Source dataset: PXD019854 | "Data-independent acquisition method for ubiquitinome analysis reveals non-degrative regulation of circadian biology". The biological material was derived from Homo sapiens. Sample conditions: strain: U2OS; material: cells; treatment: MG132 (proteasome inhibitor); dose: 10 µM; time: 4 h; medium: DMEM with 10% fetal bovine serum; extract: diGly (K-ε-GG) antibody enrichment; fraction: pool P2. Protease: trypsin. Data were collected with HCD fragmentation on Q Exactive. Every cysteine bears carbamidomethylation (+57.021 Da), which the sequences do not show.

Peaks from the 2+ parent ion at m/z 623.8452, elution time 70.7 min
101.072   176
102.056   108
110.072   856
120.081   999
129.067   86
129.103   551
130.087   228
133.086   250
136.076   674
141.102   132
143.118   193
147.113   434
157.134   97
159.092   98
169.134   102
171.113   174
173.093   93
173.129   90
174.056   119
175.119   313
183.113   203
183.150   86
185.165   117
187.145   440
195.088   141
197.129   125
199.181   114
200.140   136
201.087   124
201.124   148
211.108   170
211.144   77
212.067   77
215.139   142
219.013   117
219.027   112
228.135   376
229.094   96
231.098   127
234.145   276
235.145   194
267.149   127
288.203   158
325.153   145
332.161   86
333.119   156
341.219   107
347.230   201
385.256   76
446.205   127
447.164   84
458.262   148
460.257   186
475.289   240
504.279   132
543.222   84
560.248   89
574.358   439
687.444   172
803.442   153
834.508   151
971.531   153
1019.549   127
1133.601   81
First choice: INNW(diox)IVQLSK [good, 90%]
Elemental formula: C56H91N15O17
Mass error: +3.3 ppm
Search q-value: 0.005
Neutral mass: 1245.676 Da
Residues whose order the peaks leave open: N3-W4
Marked peaks:
y1	147.113
y2	234.145
y3	347.230
y4	475.289
y5	574.358
y6	687.444
y8	1019.549
y9	1133.601
b2	228.135
b4	560.248
y1-H2O	129.103
y1-NH3	130.087
y4-NH3	458.262
b2-NH3	211.108
b3-NH3	325.153
b4-NH3	543.222
a2	200.140
internal IVQ	341.219
internal NW(diox)I	446.205
internal NNW(diox)	447.164
immonium Q	101.072
immonium W	159.092